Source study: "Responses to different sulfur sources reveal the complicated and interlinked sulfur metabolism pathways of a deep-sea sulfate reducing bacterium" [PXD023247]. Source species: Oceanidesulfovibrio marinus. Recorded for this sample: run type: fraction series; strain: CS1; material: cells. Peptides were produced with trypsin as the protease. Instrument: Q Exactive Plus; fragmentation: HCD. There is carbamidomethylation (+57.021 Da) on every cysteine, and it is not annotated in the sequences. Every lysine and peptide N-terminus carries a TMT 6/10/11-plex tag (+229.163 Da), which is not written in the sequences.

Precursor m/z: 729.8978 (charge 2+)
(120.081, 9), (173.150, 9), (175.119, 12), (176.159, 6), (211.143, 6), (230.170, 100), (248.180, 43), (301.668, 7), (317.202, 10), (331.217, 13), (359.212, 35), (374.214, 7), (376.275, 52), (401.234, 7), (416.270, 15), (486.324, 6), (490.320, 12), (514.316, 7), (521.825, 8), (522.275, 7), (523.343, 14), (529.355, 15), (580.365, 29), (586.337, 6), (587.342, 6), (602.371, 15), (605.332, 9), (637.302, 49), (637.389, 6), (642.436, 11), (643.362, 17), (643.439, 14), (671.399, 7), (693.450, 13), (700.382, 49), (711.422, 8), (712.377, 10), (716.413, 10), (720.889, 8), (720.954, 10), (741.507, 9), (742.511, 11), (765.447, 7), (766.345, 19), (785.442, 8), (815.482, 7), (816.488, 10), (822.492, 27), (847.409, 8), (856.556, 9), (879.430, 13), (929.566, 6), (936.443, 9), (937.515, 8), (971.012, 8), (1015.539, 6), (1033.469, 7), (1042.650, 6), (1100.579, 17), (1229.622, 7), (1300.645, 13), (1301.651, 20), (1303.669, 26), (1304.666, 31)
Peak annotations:
230.170	intact tag
376.275	y1
637.302	b3
359.212	b1
580.365	y3
822.492	y5
766.345	b4
1100.579	y7
523.343	y2
693.450	y4
879.430	b5
331.217	a1
936.443	b6
120.081	imm. F
937.515	y6
720.889	parent-H2O++
522.275	b2
Putative peptide: EYDELGFK
ID confidence: near certain
Formula: C62[13C]8H105N11[15N]2O20; Matched intensity: 44%; Bonds covered: 7 of 7; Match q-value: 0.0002; Protein match: Deoxyguanosinetriphosphate triphosphohydrolase (E8L03_12505, A0ABX6NGE6); Organism: Oceanidesulfovibrio marinus; Precursor neutral mass: 1457.781 Da; Stretches of unproven order: none